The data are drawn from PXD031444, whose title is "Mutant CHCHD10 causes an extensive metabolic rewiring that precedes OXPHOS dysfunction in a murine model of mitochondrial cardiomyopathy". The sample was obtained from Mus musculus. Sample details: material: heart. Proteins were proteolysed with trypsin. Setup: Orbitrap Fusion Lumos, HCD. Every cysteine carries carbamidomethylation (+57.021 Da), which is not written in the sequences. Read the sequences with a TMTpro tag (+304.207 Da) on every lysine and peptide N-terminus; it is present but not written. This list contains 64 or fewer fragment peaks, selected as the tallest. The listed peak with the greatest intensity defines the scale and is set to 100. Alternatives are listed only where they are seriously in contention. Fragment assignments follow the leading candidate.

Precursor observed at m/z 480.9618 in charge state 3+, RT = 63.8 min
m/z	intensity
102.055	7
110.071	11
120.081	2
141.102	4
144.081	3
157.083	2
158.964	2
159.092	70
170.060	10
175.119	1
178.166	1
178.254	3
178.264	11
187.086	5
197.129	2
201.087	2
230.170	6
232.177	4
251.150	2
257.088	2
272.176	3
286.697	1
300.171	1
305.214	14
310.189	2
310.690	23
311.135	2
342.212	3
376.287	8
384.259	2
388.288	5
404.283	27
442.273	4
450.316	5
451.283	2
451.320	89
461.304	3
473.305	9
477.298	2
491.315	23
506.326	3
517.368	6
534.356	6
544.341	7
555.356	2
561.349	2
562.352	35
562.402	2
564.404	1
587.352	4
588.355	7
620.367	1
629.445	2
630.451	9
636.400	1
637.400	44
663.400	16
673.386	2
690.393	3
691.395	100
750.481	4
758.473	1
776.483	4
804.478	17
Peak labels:
ion	m/z
immonium E	102.055
immonium W	159.092
internal AE	201.087
internal LW-CO	272.176
internal LW	300.171
whole tag	305.214
y2-NH3 2+	310.690
a1	376.287
b1	404.283
y1	451.320
b2-H2O	473.305
b2	491.315
a3	534.356
b3-H2O	544.341
b3	562.352
y2-NH3	620.367
y2	637.400
a4	663.400
b4-H2O	673.386
b4	691.395
y3	750.481
a5	776.483
b5	804.478
Sequences that fit:
  VSAELWK (65%)
  VSAEIWK (35%)
Observed mass: 1439.864 Da